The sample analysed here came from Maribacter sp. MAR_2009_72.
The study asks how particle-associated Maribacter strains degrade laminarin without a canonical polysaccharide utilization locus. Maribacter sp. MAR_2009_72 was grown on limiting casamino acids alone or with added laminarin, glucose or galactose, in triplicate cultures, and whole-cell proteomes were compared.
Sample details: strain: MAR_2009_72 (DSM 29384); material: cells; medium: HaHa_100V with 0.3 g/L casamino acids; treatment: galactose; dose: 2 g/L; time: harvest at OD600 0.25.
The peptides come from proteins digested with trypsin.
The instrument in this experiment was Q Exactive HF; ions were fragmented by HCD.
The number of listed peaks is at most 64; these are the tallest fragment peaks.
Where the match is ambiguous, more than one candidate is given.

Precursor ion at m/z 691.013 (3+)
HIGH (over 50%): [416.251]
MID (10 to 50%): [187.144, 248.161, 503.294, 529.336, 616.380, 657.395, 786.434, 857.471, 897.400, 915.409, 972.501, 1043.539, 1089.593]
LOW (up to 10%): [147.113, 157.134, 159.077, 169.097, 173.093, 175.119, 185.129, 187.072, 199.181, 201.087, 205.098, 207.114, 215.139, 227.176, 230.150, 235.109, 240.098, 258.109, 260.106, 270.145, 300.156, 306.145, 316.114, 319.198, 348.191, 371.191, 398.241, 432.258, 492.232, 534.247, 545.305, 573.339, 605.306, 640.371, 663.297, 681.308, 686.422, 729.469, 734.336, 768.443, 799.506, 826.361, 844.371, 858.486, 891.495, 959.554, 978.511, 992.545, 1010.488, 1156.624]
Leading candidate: FGTMMLYALADAEQLPATK
Estimated confidence: 99%
Modified residues: none
Monoisotopic mass: 2070.0166 Da
Cleavages seen: 15 of 18
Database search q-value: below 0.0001
Observed mass: 2070.017 Da
Peak annotations: 147.113 [y1]; 157.134 [AL-CO internal]; 159.077 [GT internal]; 169.097 [PA internal]; 173.093 [AT internal]; 185.129 [AL internal]; 187.072 [AD internal]; 201.087 [AE internal]; 205.098 [b2]; 207.114 [YA-CO internal]; 230.150 [y2-H2O]; 235.109 [YA internal]; 240.098 [EQ-H2O internal]; 248.161 [y2]; 258.109 [EQ internal]; 270.145 [PAT internal]; 300.156 [LAD internal]; 306.145 [b3]; 316.114 [DAE internal]; 319.198 [y3]; 348.191 [LYA internal]; 371.191 [EQL internal]; 398.241 [y4-H2O]; 416.251 [y4]; 529.336 [y5]; 640.371 [y6-NH3]; 657.395 [y6]; 663.297 [b6-H2O]; 681.308 [b6]; 786.434 [y7]; 826.361 [b7-H2O]; 844.371 [b7]; 857.471 [y8]; 897.400 [b8-H2O]; 915.409 [b8]; 972.501 [y9]; 1010.488 [b9-H2O]; 1043.539 [y10]; 1156.624 [y11]